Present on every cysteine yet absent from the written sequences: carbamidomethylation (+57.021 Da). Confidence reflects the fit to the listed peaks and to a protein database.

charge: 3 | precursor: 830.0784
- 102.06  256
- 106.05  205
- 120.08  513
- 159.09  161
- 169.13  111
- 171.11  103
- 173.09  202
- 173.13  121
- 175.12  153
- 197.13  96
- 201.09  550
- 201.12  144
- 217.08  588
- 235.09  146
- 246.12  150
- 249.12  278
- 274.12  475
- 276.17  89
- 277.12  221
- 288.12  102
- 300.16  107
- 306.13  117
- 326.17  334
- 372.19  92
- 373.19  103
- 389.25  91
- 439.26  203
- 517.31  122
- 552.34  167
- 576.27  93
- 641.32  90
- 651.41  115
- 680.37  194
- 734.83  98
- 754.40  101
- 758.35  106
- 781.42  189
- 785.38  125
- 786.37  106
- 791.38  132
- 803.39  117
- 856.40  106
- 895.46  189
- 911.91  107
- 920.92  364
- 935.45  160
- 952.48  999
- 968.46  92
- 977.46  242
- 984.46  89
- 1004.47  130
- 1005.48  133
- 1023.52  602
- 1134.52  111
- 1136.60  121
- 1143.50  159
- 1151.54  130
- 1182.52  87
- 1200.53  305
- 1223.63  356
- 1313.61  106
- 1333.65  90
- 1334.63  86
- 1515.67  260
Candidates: {"EFLGENISNFLSLAGNTYQLTR via the M+1 peak": 0.55, "EFLGENISN(deam)FLSLAGNTYQLTR": 0.35}
Neutral mass: 2487.213 Da (M+1 peak)
Fragment assignments, taking the likeliest candidate: 952.48 is y8, 1023.52 is y9, 120.08 is immonium F, 1223.63 is y11, 249.12 is a2, 102.06 is a1, 277.12 is b2, 680.37 is y5, 781.42 is y6, 895.46 is y7, 935.45 is y8-NH3, 175.12 is y1, 201.12 is internal-IS, 1005.48 is b9 isotope, 1151.54 is b10, 1004.47 is b9, 785.38 is b7-H2O, 517.31 is y4, 173.13 is internal-IS-CO, 1136.60 is y10, 803.39 is b7, 1134.52 is b10-NH3, 300.16 is internal-LGE, 171.11 is internal-LG, 372.19 is b3-H2O, 389.25 is y3, 1333.65 is b12-H2O, 276.17 is y2, 1334.63 is b12-NH3

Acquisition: Organism: Homo sapiens. Proteolytic enzyme: trypsin. Dissociation method: HCD.